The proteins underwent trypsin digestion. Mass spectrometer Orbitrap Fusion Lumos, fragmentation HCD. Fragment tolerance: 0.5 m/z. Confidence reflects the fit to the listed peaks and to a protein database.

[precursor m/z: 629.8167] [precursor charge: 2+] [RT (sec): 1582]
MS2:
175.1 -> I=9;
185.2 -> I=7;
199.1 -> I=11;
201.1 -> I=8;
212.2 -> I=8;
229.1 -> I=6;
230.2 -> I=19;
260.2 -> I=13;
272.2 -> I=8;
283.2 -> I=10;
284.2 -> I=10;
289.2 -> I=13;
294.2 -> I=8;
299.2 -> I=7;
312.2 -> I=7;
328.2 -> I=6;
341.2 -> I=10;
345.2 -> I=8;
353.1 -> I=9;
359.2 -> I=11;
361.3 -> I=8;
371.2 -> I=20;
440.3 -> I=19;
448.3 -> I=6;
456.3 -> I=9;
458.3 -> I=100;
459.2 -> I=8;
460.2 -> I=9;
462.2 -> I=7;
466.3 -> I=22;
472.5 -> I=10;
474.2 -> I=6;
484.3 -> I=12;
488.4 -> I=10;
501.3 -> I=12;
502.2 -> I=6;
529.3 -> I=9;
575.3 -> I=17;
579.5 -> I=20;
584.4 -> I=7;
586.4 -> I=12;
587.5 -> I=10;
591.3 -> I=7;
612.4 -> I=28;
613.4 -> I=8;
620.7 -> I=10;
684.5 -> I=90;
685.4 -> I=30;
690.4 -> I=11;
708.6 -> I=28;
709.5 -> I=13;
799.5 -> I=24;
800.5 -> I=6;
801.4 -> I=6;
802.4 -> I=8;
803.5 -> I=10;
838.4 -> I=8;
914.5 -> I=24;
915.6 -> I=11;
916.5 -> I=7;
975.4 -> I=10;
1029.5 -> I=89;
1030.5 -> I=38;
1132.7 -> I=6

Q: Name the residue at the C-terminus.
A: That is arginine (R).

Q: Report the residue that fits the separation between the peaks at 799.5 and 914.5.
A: For a gap of 115.0, the match is aspartate (D), with residue mass 115.0.

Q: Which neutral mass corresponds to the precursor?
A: 1257.619 Da, which is the difference m/z − 1.00728 multiplied by 2.

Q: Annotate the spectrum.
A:
175.1,y(1)
359.2,y(3)
488.4,y(4)
294.2,y(5)^2
684.5,y(6)
799.5,y(7)
914.5,y(8)
1029.5,y(9)
579.5,y(10)^2
230.2,b(2)
345.2,b(3)
460.2,b(4)
575.3,b(5)
229.1,y(2)-NH3
341.2,y(3)-H2O
212.2,b(2)-H2O
328.2,b(3)-NH3
685.4,y(6) isotope
800.5,y(7) isotope
915.6,y(8) isotope
1030.5,y(9) isotope

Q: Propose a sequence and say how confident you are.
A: TKDDDPVELAR 99%

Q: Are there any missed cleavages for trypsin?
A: Yes: after K2 (1 in all).

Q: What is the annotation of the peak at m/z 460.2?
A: Identity of m/z 460.2: b(4) - the first 4 residues (TKDD), charge 1+.

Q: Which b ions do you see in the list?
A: b2, b3, b4 and b5.

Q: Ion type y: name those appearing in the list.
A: y1, y3, y4, y5, y6, y7, y8, y9 and y10.